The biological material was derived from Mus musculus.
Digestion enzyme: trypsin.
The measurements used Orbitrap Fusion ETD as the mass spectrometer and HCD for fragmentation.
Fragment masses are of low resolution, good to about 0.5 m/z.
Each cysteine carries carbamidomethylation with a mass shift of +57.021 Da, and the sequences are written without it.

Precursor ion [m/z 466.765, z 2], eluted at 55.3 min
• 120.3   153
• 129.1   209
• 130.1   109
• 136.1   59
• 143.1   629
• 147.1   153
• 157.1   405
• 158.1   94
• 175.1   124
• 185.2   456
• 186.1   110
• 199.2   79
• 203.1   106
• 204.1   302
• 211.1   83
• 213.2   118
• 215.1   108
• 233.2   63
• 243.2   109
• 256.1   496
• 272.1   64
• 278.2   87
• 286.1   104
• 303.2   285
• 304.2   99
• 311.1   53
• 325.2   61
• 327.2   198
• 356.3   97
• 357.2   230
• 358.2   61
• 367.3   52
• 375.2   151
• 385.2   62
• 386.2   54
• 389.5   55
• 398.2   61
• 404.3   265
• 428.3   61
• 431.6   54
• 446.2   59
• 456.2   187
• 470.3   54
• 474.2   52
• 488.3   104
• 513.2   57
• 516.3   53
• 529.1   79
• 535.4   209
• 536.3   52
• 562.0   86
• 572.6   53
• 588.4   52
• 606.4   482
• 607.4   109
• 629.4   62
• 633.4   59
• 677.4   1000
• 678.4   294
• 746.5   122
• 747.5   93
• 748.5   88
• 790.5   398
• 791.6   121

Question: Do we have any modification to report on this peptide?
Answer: Yep: carbamylation on the N-terminus.

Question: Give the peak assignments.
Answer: 147.1 (y1 +K), 204.1 (y2 +G), 303.2 (y3 +V), 404.3 (y4 +T), 535.4 (y5 +M), 606.4 (y6 +A), 677.4 (y7 +A), 790.5 (y8 +I), 143.1 (b1 +(carb)-V), 256.1 (b2 +I), 327.2 (b3 +A), 398.2 (b4 +A), 129.1 (y1-H2O), 588.4 (y6-H2O), 536.3 (y5 M+1), 607.4 (y6 M+1), 678.4 (y7 M+1), 791.6 (y8 M+1)

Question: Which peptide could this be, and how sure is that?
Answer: (carb)-VIAAMTVGK, strong

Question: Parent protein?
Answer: AP-2 complex subunit beta (Ap2b1, Q9DBG3), residues 37 to 45.

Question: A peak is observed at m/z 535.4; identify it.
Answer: The peak at m/z 535.4 is assigned to y5, which represents the last 5 residues (MTVGK), charge 1+.

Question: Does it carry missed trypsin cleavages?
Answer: No, none.